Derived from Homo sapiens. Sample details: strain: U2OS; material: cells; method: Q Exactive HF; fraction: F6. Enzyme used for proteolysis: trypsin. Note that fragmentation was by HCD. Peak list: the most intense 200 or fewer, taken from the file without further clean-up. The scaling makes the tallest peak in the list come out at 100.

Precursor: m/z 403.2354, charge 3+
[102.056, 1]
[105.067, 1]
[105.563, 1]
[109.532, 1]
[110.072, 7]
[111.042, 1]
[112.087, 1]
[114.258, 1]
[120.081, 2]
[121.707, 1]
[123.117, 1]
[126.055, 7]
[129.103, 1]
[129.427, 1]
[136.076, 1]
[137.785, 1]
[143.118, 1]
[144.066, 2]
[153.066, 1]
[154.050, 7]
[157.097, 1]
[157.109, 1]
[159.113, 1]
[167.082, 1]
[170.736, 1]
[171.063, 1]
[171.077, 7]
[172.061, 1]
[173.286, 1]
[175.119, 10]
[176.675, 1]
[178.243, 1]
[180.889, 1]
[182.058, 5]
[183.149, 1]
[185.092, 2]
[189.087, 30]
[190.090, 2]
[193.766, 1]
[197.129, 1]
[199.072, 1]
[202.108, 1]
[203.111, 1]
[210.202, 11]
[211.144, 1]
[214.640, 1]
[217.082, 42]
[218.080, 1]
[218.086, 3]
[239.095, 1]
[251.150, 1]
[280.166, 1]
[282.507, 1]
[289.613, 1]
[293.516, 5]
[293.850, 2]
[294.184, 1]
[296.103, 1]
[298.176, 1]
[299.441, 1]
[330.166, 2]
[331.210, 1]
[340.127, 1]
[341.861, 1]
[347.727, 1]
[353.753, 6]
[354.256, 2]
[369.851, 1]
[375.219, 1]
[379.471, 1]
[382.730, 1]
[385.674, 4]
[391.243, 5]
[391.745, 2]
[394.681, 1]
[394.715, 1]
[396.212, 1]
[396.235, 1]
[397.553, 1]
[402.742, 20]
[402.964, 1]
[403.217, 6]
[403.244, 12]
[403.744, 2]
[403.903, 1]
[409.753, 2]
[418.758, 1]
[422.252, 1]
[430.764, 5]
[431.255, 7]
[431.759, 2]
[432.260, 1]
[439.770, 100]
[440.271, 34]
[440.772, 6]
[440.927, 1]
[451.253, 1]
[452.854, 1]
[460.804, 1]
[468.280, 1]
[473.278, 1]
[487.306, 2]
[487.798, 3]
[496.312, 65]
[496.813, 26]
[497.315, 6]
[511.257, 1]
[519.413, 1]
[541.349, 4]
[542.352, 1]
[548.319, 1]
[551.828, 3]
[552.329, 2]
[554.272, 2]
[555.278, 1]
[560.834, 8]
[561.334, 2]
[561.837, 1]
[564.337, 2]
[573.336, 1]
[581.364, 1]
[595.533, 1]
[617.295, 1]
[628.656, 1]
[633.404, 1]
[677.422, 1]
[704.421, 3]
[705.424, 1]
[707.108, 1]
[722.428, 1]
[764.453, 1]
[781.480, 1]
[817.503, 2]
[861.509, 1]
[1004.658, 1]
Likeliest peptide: SELPSLIHRR - 99%
Calculated monoisotopic mass: 1206.6833 Da
Error: +0.9 ppm
Intensity explained: 75%
Backbone bonds with an ion: 8 of 9
From protein: DNA repair endonuclease XPF (ERCC4, Q92889)
Residues: 693-702
Observed mass: 1206.684 Da
Fragment annotation: immonium E 102.056, immonium H 110.072, immonium R-17 112.087, int(PS-28) 157.097, y1-18 157.109, int(PS-18) 167.082, y1 175.119, int(LP-28) 183.149, int(PS) 185.092, a2 189.087, a2+i 190.090, b2-18 199.072, int(LP) 211.144, b2 217.082, b2+i 218.086, int(IH) 251.150, int(LPS-18) 280.166, y7(3+) 293.516, y7(3+)+i 293.850, y7(3+)+2i 294.184, int(LPS) 298.176, b3 330.166, y8(3+) 331.210, y5(2+) 347.727, y6-17(2+) 382.730, y6(2+) 391.243, y6(2+)+i 391.745, y7-18(2+) 430.764, y7-17(2+) 431.255, y7-17(2+)+i 431.759, y7-17(2+)+2i 432.260, y7(2+) 439.770, y7(2+)+i 440.271, y7(2+)+2i 440.772, y3-17 451.253, y3 468.280, y8-18(2+) 487.306, y8-17(2+) 487.798, y8(2+) 496.312, y8(2+)+i 496.813, y8(2+)+2i 497.315, int(PSLIH) 548.319, y9-18(2+) 551.828, y9-18(2+)+i 552.329, y9(2+) 560.834, y9(2+)+i 561.334, y9(2+)+2i 561.837, y4-17 564.337, y4 581.364, y5-17 677.422, int(PSLIHR) 704.421, int(PSLIHR)+i 705.424, y6-17 764.453, y6 781.480, y7-17 861.509